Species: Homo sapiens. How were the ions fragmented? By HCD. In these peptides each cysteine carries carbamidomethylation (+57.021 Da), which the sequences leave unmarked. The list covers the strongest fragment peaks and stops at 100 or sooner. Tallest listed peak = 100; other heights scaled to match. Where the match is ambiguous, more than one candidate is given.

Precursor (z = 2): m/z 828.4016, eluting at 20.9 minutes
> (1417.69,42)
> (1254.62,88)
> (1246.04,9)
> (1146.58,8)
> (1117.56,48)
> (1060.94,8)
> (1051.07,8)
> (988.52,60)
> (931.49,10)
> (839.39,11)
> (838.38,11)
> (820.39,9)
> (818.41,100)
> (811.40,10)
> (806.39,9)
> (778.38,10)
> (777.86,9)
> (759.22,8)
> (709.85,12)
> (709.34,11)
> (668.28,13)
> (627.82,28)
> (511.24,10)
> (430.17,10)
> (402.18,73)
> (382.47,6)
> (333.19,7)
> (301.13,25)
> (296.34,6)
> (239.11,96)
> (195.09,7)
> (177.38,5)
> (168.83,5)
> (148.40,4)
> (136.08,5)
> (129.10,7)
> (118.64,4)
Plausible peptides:
1) THYHEGLPTTWGTR - 99%
Precursor error: +2.1 ppm; Bonds covered: 7 of 13; Protein: Multifunctional procollagen lysine hydroxylase and glycosyltransferase LH3 (PLOD3, O60568); Order taken from the database: T1-H2, P8-W11, G12-R14
Fragment matches: 333.19 [y3], 818.41 [y7], 931.49 [y8], 988.52 [y9], 1117.56 [y10], 1254.62 [y11], 627.82 [y11^2], 1417.69 [y12], 709.34 [y12^2], 239.11 [b2], 402.18 [b3], 668.28 [b5], 838.38 [b7], 301.13 [internal-HY], 430.17 [internal-YHE], 136.08 [immonium Y], 709.85 [y12^2+i], 839.39 [b7+i]